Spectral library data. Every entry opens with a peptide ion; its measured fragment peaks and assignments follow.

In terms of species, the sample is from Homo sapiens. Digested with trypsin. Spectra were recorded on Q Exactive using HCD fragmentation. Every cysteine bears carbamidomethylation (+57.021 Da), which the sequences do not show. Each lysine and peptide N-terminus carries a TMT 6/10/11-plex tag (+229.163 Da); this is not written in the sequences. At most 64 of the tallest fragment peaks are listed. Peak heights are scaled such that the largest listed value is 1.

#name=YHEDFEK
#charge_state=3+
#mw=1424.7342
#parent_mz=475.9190
No. | Product m/z | Height | Annotation
--- | --- | --- | ---
1 | 120.0809 | 0.384 | immonium F
2 | 136.0757 | 0.060 | immonium Y
3 | 173.1495 | 0.060 | 
4 | 175.1189 | 0.099 | 
5 | 176.1594 | 0.028 | 
6 | 181.0607 | 0.026 | 
7 | 186.1527 | 0.025 | 
8 | 188.1594 | 0.080 | 
9 | 199.0715 | 0.021 | 
10 | 221.1037 | 0.024 | 
11 | 227.0658 | 0.050 | 
12 | 229.1665 | 0.025 | 
13 | 229.1860 | 0.018 | 
14 | 230.1701 | 0.983 | whole tag
15 | 235.1074 | 0.079 | 
16 | 244.1565 | 0.029 | y2-H2O^2
17 | 248.1804 | 0.342 | 
18 | 249.1235 | 0.019 | 
19 | 251.6521 | 1.000 | 
20 | 262.1283 | 0.053 | 
21 | 263.1912 | 0.025 | 
22 | 265.6494 | 0.352 | b2^2
23 | 267.1081 | 0.081 | internal HE
24 | 304.1608 | 0.025 | 
25 | 316.1733 | 0.063 | 
26 | 330.1707 | 0.240 | b3^2
27 | 331.2539 | 0.059 | 
28 | 342.6867 | 0.020 | 
29 | 345.1978 | 0.019 | 
30 | 351.6918 | 0.026 | 
31 | 359.2497 | 0.022 | y1-NH3
32 | 364.1255 | 0.019 | 
33 | 365.2380 | 0.389 | a1
34 | 376.2755 | 0.817 | y1
35 | 378.6785 | 0.113 | b4-H2O^2
36 | 387.6841 | 0.574 | b4^2
37 | 393.2332 | 0.792 | b1
38 | 416.2340 | 0.409 | 
39 | 438.2154 | 0.032 | 
40 | 441.2199 | 0.079 | 
41 | 444.7990 | 0.032 | 
42 | 445.2157 | 0.020 | 
43 | 461.2165 | 0.019 | b5^2
44 | 486.3005 | 0.018 | 
45 | 487.3072 | 0.183 | y2-H2O
46 | 489.2493 | 0.024 | 
47 | 502.2980 | 0.221 | a2
48 | 505.3179 | 0.466 | y2
49 | 515.3052 | 0.024 | 
50 | 523.6058 | 0.019 | 
51 | 529.3198 | 0.221 | 
52 | 530.2916 | 0.582 | b2
53 | 570.2589 | 0.024 | 
54 | 623.3373 | 0.087 | 
55 | 642.3997 | 0.061 | 
56 | 652.3869 | 0.247 | y3
57 | 659.3316 | 0.049 | b3
58 | 684.3042 | 0.061 | 
59 | 767.4125 | 0.129 | y4
60 | 774.3616 | 0.186 | b4
61 | 785.3536 | 0.069 | 
62 | 878.4459 | 0.020 | y5-H2O
63 | 1393.2688 | 0.022 | 
64 | 1399.6531 | 0.019 | 
Probability: 0.99

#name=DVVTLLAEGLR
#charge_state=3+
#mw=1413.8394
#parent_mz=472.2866
No. | Product m/z | Height | Annotation
--- | --- | --- | ---
1 | 143.1178 | 0.100 | internal GL-CO
2 | 156.1121 | 0.012 | 
3 | 157.1336 | 0.086 | internal LA-CO
4 | 158.0925 | 0.155 | y1-NH3
5 | 171.1126 | 0.024 | internal GL
6 | 173.0919 | 0.032 | internal AE-CO
7 | 173.2433 | 0.015 | 
8 | 175.1189 | 0.323 | y1
9 | 178.6534 | 0.013 | 
10 | 183.9655 | 0.014 | 
11 | 184.7905 | 0.013 | 
12 | 185.1283 | 0.042 | internal LA
13 | 187.0714 | 0.033 | internal EG
14 | 187.1440 | 0.105 | internal TL-CO
15 | 199.1803 | 0.030 | internal LL-CO
16 | 201.0869 | 0.069 | internal AE
17 | 215.1391 | 0.017 | internal TL
18 | 223.2151 | 0.015 | 
19 | 227.1753 | 0.018 | internal LL
20 | 230.1698 | 0.037 | whole tag
21 | 248.1799 | 0.023 | 
22 | 254.1503 | 0.016 | 
23 | 257.1139 | 0.013 | 
24 | 258.1079 | 0.107 | internal AEG
25 | 271.1759 | 0.078 | y2-NH3
26 | 273.2113 | 0.021 | 
27 | 288.2036 | 0.016 | y2
28 | 310.1857 | 0.028 | 
29 | 313.6891 | 0.072 | 
30 | 328.1975 | 0.131 | y3-NH3
31 | 343.1975 | 0.068 | 
32 | 345.1969 | 0.399 | b1
33 | 345.2241 | 0.516 | y3
34 | 345.2913 | 0.016 | 
35 | 416.2696 | 0.215 | a2
36 | 434.9672 | 0.018 | 
37 | 444.2654 | 0.740 | b2
38 | 456.2564 | 0.036 | y4-H2O
39 | 457.2419 | 0.023 | y4-NH3
40 | 474.2666 | 0.323 | y4
41 | 510.2661 | 0.021 | 
42 | 515.3391 | 0.105 | a3
43 | 528.2763 | 0.037 | y5-NH3
44 | 542.3298 | 0.019 | 
45 | 543.3341 | 0.691 | b3
46 | 545.3042 | 1.000 | y5
47 | 574.7963 | 0.018 | 
48 | 600.3535 | 0.176 | 
49 | 600.3967 | 0.025 | 
50 | 616.3861 | 0.038 | a4
51 | 625.3698 | 0.024 | 
52 | 626.3711 | 0.818 | b4-H2O
53 | 644.3817 | 0.785 | b4
54 | 658.3876 | 0.474 | y6
55 | 729.4695 | 0.033 | a5
56 | 739.4536 | 0.162 | b5-H2O
57 | 743.0171 | 0.022 | 
58 | 757.4643 | 0.266 | b5
59 | 771.4745 | 0.125 | y7
60 | 771.5761 | 0.021 | 
61 | 872.5203 | 0.037 | y8
62 | 911.3984 | 0.022 | 
Probability: 0.99

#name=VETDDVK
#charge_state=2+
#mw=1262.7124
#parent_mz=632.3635
No. | Product m/z | Height | Annotation
--- | --- | --- | ---
1 | 132.6228 | 0.019 | 
2 | 136.0753 | 0.030 | 
3 | 149.4077 | 0.018 | 
4 | 155.2416 | 0.020 | 
5 | 162.6414 | 0.023 | 
6 | 172.9679 | 0.022 | 
7 | 173.1492 | 0.033 | 
8 | 175.1185 | 0.027 | 
9 | 176.1598 | 0.028 | 
10 | 185.9479 | 0.022 | 
11 | 188.1589 | 0.030 | 
12 | 200.4555 | 0.024 | 
13 | 216.1552 | 0.022 | 
14 | 229.4132 | 0.027 | 
15 | 230.1699 | 1.000 | whole tag
16 | 273.2123 | 0.122 | 
17 | 301.2065 | 0.121 | 
18 | 301.2433 | 0.188 | a1
19 | 329.2381 | 0.227 | b1
20 | 329.2552 | 0.032 | 
21 | 331.8882 | 0.033 | 
22 | 337.6029 | 0.027 | 
23 | 376.2745 | 0.277 | y1
24 | 402.2549 | 0.119 | 
25 | 430.2490 | 0.287 | 
26 | 433.2968 | 0.054 | 
27 | 445.6613 | 0.028 | 
28 | 458.2800 | 0.068 | b2
29 | 475.3438 | 0.230 | y2
30 | 524.7465 | 0.030 | 
31 | 542.9713 | 0.028 | 
32 | 543.3307 | 0.052 | 
33 | 545.3148 | 0.064 | 
34 | 561.3434 | 0.036 | 
35 | 590.3710 | 0.050 | y3
36 | 599.8808 | 0.152 | 
37 | 674.3577 | 0.034 | b4
38 | 682.2778 | 0.035 | 
39 | 789.3784 | 0.205 | b5
40 | 830.5018 | 0.045 | 
41 | 912.1833 | 0.048 | 
42 | 933.5526 | 0.045 | 
43 | 934.5617 | 0.062 | 
44 | 946.8339 | 0.035 | 
45 | 955.0393 | 0.037 | 
46 | 1006.1628 | 0.039 | 
47 | 1104.6649 | 0.068 | 
48 | 1106.5908 | 0.069 | 
49 | 1108.6555 | 0.062 | 
50 | 1109.5981 | 0.054 | 
51 | 1269.5016 | 0.038 | 
Probability: 0.90

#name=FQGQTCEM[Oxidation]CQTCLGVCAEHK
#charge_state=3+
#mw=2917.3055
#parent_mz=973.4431
No. | Product m/z | Height | Annotation
--- | --- | --- | ---
1 | 120.1116 | 0.050 | 
2 | 133.0428 | 0.174 | immonium C(cam)
3 | 138.0549 | 0.417 | 
4 | 148.3851 | 0.052 | 
5 | 165.0693 | 0.083 | 
6 | 168.0656 | 0.125 | 
7 | 178.0646 | 0.086 | 
8 | 186.0752 | 0.085 | 
9 | 191.5176 | 0.065 | 
10 | 191.7921 | 0.074 | 
11 | 204.0868 | 0.331 | 
12 | 228.9385 | 0.066 | 
13 | 230.1700 | 0.698 | whole tag
14 | 278.4176 | 0.066 | 
15 | 289.0974 | 0.102 | internal CQ
16 | 296.0067 | 0.070 | 
17 | 305.2159 | 0.082 | 
18 | 328.0969 | 0.083 | 
19 | 331.1420 | 0.104 | internal CLG
20 | 349.2430 | 0.100 | a1
21 | 373.1186 | 0.145 | 
22 | 376.2281 | 0.079 | 
23 | 376.2755 | 1.000 | y1
24 | 377.2375 | 0.183 | b1
25 | 390.1449 | 0.091 | internal QTC
26 | 437.1151 | 0.096 | internal CEM[Oxidation]
27 | 437.2273 | 0.142 | y5^2
28 | 449.6115 | 0.087 | 
29 | 451.5772 | 0.087 | 
30 | 495.2460 | 0.099 | 
31 | 505.2966 | 0.375 | b2
32 | 513.3344 | 0.911 | y2
33 | 515.2689 | 0.136 | y7^2
34 | 562.3217 | 0.201 | b3
35 | 625.2953 | 0.117 | 
36 | 642.3776 | 0.495 | y3
37 | 651.8308 | 0.119 | y9^2
38 | 690.3772 | 0.612 | b4
39 | 713.4128 | 0.387 | y4
40 | 763.4272 | 0.157 | a5
41 | 791.4231 | 0.559 | b5
42 | 838.3978 | 0.109 | 
43 | 873.4452 | 0.839 | y5
44 | 923.4572 | 0.110 | a6
45 | 947.3290 | 0.098 | 
46 | 951.4570 | 0.568 | b6
47 | 1029.5327 | 0.852 | y7
48 | 1080.4940 | 0.652 | b7
49 | 1142.6244 | 0.171 | y8
50 | 1227.5365 | 0.400 | b8
51 | 1302.6506 | 0.116 | y9
52 | 1354.0237 | 0.116 | 
53 | 1403.7064 | 0.178 | y10
54 | 1584.3159 | 0.116 | 
55 | 2878.3462 | 0.265 | 
56 | 2878.8071 | 0.424 | 
57 | 2879.5493 | 0.131 | 
Probability: 0.99

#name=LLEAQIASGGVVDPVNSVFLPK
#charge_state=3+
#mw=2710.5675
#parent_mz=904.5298
No. | Product m/z | Height | Annotation
--- | --- | --- | ---
1 | 120.0810 | 0.023 | immonium F
2 | 169.1335 | 0.090 | internal PV-CO
3 | 197.1287 | 0.063 | internal PV
4 | 200.1030 | 0.015 | internal AQ
5 | 202.0823 | 0.057 | internal NS
6 | 213.0870 | 0.020 | internal DP
7 | 214.1186 | 0.017 | internal VN
8 | 230.1702 | 0.139 | whole tag
9 | 273.1193 | 0.025 | internal ASGG
10 | 273.1555 | 0.035 | 
11 | 283.1401 | 0.027 | internal VNS-H2O
12 | 301.1506 | 0.062 | internal VNS
13 | 311.1715 | 0.099 | internal PVN
14 | 312.1553 | 0.038 | internal VDP
15 | 315.2594 | 0.019 | a1
16 | 319.2093 | 0.016 | 
17 | 328.7126 | 0.022 | 
18 | 337.2251 | 0.015 | 
19 | 343.2542 | 0.055 | b1
20 | 376.2756 | 0.142 | y1
21 | 380.1928 | 0.070 | 
22 | 392.7416 | 0.038 | 
23 | 398.2036 | 0.053 | internal PVNS
24 | 426.1980 | 0.021 | internal DPVN
25 | 449.2838 | 0.095 | 
26 | 456.3387 | 0.050 | b2
27 | 472.3267 | 0.033 | 
28 | 473.3285 | 1.000 | y2
29 | 479.2617 | 0.028 | 
30 | 484.8025 | 0.078 | 
31 | 489.3593 | 0.015 | 
32 | 495.2206 | 0.025 | 
33 | 513.2315 | 0.015 | 
34 | 528.3180 | 0.020 | 
35 | 547.8239 | 0.031 | 
36 | 576.3353 | 0.015 | 
37 | 576.8362 | 0.015 | 
38 | 585.3389 | 0.046 | 
39 | 585.3812 | 0.127 | b3
40 | 586.4166 | 0.106 | y3
41 | 594.2882 | 0.015 | 
42 | 644.3393 | 0.015 | internal PVNSVF
43 | 656.4182 | 0.108 | b4
44 | 673.4442 | 0.033 | 
45 | 733.4813 | 0.215 | y4
46 | 756.4821 | 0.039 | a5
47 | 783.4741 | 0.019 | 
48 | 784.4769 | 0.433 | b5
49 | 832.5506 | 0.047 | y5
50 | 869.5674 | 0.022 | a6
51 | 897.5607 | 0.214 | b6
52 | 919.5808 | 0.043 | y6
53 | 941.5994 | 0.017 | 
54 | 968.5978 | 0.161 | b7
55 | 1033.6237 | 0.037 | y7
56 | 1055.6304 | 0.066 | b8
57 | 1094.6379 | 0.016 | b9-H2O
58 | 1112.6532 | 0.023 | b9
59 | 1169.6733 | 0.138 | b10
60 | 1229.7502 | 0.030 | y9
61 | 1240.7463 | 0.024 | a11
62 | 1268.7412 | 0.091 | b11
63 | 1367.8092 | 0.057 | b12
64 | 1482.8361 | 0.105 | b13
Probability: 0.99